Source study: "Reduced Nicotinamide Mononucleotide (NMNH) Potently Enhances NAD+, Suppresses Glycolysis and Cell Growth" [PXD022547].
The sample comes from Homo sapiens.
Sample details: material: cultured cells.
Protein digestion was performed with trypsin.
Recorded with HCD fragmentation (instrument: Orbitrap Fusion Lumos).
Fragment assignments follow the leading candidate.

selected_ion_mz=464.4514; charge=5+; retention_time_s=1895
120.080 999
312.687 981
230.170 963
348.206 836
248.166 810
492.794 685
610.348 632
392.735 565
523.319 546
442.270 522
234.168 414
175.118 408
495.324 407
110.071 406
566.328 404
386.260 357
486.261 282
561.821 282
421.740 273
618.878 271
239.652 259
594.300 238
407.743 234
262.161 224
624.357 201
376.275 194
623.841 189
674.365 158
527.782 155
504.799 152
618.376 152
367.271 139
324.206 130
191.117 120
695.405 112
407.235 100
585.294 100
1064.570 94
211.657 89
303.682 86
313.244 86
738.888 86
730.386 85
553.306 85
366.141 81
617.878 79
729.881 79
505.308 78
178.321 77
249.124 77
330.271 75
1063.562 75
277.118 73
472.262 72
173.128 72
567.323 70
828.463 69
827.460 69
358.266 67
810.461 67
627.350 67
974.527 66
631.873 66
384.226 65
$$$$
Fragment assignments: 175.118 = y1 +R; 324.206 = y3(2+) +K(tmt)D; 392.735 = y4(2+) +H; 262.161 = y4(3+); 442.270 = y5(2+) +V; 492.794 = y6(2+) +T; 566.328 = y7(2+) +F; 623.841 = y8(2+) +D; 674.365 = y9(2+) +T; 738.888 = y10(2+) +E; 495.324 = b2 +K(tmt)H; 248.166 = b2(2+); 312.687 = b3(2+) +E; 695.405 = b4 +A; 348.206 = b4(2+); 421.740 = b5(2+) +F; 486.261 = b6(2+) +E; 594.300 = b8(2+) +TD; 384.226 = y4-NH3(2+); 729.881 = y10-H2O(2+); 239.652 = b2-NH3(2+); 303.682 = b3-H2O(2+); 527.782 = b7-H2O(2+); 585.294 = b8-H2O(2+); 1063.562 = b14-H2O(2+); 330.271 = a1; 249.124 = internal FT; 277.118 = internal FE; 610.348 = internal HK(tmt)D; 110.071 = imm(H); 120.080 = imm(F); 230.170 = cleaved tag; 730.386 = y10-H2O(2+) 13C
Candidate peptides:
1. K(tmt)HEAFETDFTVHK(tmt)DR [99%]
Mods: a TMT 6/10/11-plex tag on K1 and a TMT 6/10/11-plex tag on K13 | Matched intensity: 72% | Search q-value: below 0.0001 | Neutral mass: 2317.221 Da | Residues the ladder does not order: K1-H2, K13-D14